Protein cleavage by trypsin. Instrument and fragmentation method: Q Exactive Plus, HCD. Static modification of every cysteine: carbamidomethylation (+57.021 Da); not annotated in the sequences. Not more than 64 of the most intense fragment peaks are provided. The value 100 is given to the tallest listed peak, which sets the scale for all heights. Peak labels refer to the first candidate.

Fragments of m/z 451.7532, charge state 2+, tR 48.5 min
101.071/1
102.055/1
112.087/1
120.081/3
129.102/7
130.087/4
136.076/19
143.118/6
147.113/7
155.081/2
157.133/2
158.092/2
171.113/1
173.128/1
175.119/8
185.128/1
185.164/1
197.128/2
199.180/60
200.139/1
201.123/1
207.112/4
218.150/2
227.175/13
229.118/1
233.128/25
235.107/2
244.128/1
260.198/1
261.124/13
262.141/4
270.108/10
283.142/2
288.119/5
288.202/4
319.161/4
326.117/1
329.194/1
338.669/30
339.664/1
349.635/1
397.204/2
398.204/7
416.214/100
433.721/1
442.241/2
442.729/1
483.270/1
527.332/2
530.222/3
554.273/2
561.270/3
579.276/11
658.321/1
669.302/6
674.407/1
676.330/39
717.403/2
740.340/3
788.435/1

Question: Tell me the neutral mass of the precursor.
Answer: In daltons, 901.492, from (m/z − 1.00728) × 2.

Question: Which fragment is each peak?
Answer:
y1-H2O	129.102
y1-NH3	130.087
immonium Y	136.076
y1	147.113
internal PG	155.081
a2	199.180
b2	227.175
internal PY-CO	233.128
y2-H2O	244.128
internal PY	261.124
y2	262.141
internal PGD	270.108
y3	319.161
y6++	338.669
y4-H2O	398.204
y4	416.214
internal PYPGD	530.222
y5-H2O	561.270
y5	579.276
y6-H2O	658.321
y6	676.330

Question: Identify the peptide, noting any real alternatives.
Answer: LLPYPGDK
ID confidence: 0.99
Not ruled out: n/a